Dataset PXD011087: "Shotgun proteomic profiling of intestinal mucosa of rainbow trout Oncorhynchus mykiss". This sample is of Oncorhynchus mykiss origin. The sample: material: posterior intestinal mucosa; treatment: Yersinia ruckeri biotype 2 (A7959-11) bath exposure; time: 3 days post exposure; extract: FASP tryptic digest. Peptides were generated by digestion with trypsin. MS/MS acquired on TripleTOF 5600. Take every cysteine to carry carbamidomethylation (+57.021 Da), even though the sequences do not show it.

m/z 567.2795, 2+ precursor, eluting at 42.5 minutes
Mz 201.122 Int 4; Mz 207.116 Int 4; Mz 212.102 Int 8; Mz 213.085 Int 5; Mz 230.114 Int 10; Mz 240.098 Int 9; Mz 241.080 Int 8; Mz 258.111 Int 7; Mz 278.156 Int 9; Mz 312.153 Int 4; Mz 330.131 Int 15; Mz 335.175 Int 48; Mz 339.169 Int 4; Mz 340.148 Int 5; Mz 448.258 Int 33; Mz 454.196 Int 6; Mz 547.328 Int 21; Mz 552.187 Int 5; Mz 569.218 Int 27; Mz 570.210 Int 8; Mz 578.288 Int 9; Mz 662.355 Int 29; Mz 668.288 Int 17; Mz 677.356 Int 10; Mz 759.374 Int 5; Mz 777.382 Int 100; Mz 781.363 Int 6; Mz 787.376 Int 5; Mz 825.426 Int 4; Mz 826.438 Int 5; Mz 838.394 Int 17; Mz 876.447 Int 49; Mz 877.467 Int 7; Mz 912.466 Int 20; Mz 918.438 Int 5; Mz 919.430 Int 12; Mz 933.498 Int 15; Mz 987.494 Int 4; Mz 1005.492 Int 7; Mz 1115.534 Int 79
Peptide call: QEVDDVLGMK (confidence 0.50) / QEVDDVIGMK (confidence 0.50)
Measured neutral mass: 1132.544 Da
Fragment annotation, taking the likeliest candidate: 278.156 y2 | 335.175 y3 | 448.258 y4 | 547.328 y5 | 662.355 y6 | 777.382 y7 | 876.447 y8 | 1005.492 y9 | 258.111 b2 | 759.374 y7-H2O | 240.098 b2-H2O | 241.080 b2-NH3 | 339.169 b3-H2O | 340.148 b3-NH3 | 454.196 b4-H2O | 569.218 b5-H2O | 570.210 b5-NH3 | 668.288 b6-H2O | 838.394 b8-H2O | 230.114 a2 | 330.131 int VDD